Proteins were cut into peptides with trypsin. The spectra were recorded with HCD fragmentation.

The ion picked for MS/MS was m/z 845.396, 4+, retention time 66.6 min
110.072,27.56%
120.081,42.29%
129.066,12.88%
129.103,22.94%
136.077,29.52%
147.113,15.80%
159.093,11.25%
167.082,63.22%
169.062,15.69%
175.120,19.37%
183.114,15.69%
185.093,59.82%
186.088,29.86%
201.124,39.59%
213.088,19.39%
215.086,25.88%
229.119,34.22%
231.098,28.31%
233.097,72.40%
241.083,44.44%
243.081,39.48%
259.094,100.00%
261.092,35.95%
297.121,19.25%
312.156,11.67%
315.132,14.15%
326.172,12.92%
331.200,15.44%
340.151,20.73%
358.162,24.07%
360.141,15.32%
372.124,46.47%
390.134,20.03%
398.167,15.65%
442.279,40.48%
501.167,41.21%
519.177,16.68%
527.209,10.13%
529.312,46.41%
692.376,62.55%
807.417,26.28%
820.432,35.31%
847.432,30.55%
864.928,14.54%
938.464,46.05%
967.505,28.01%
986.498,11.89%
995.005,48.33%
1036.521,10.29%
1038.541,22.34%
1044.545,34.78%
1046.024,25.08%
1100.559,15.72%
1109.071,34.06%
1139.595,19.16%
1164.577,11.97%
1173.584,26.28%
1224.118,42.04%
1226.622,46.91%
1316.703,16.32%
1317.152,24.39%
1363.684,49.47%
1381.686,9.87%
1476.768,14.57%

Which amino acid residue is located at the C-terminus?
R (arginine).

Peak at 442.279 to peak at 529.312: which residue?
Subtraction gives 87.033, which matches the residue mass of serine (S) (87.032).

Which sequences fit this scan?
{"EMEEVEGQTEEVIFDHLHSTAFQYSPLGR": "99%"}

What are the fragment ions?
immonium H	110.072
immonium F	120.081
immonium Y	136.077
SP-H2O internal	167.082
y1+	175.120
SP internal	185.093
GQ internal	186.088
EV-CO internal	201.124
TE-H2O internal	213.088
EV internal	229.119
TE internal	231.098
a2+	233.097
EE-H2O internal	241.083
b2-H2O+	243.081
EE internal	259.094
b2+	261.092
EGQ-H2O internal	297.121
EGQ internal	315.132
EEV-H2O internal	340.151
EEV internal	358.162
TEE internal	360.141
b3-H2O+	372.124
b3+	390.134
y4+	442.279
b4-H2O+	501.167
b4+	519.177
y5+	529.312
y6+	692.376
y14++	807.417
y7+	820.432
y15++	864.928
y16++	938.464
y8+	967.505
y17-NH3++	986.498
y17++	995.005
y9+	1038.541
y18++	1044.545
y19-NH3++	1100.559
y19++	1109.071
y10+	1139.595
y20-H2O++	1164.577
y20++	1173.584
y21++	1224.118
y11+	1226.622
y12+	1363.684
y13+	1476.768

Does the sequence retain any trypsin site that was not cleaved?
Count: 0.

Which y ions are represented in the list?
y1, y4, y5, y6, y7, y8, y9, y10, y11, y12, y13, y14, y15, y16, y17, y18, y19, y20 and y21.